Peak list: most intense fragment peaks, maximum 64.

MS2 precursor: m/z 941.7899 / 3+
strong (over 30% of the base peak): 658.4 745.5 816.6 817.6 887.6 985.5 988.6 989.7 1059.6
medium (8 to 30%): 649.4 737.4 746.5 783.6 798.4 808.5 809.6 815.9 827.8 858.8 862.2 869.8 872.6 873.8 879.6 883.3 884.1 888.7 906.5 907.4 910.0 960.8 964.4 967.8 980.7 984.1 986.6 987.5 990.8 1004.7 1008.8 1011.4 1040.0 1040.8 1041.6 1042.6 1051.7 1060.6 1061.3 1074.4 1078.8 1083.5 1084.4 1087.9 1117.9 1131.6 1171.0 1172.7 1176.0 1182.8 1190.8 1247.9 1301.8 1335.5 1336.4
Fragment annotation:
658.4: y6+
745.5: y7+ +S
816.6: y8+ +A
887.6: y9+ +A
988.6: y10+ +T
1059.6: y11+ +A
1190.8: y12+ +M
872.6: b7+
985.5: b8+ +L
883.3: b14++
1004.7: b17++ +ATA
1335.5: b24++
1041.6: y11-H2O+
746.5: y7+ isotope
888.7: y9+ isotope
986.6: b8+ isotope
989.7: y10+ isotope
1060.6: y11+ isotope
Suggested sequence: EK[Label:13C(6)15N(2)]LC[Carbamidomethyl]YVALDFEQEMATAASSSSLEK[Label:13C(6)15N(2)]
Confidence: 99%
Competing matches: nothing close
PTMs: a heavy SILAC label on K2, carbamidomethylation on C4 and a heavy SILAC label on K25
Matched intensity: 49%
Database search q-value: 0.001

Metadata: The sample under study is from Mus musculus. The study asks whether TET1 has catalytic activity-independent functions at bivalent genes in mouse embryonic stem cells by mapping its protein interactome. FLAG-tagged TET1 immunoprecipitates were compared with empty-vector immunoprecipitates by SILAC, in two label-swapped biological replicates. Digested with trypsin. The instrument in this experiment was LTQ Orbitrap Velos; ions were fragmented by CID. MS2 resolution: low (0.5 m/z tolerance).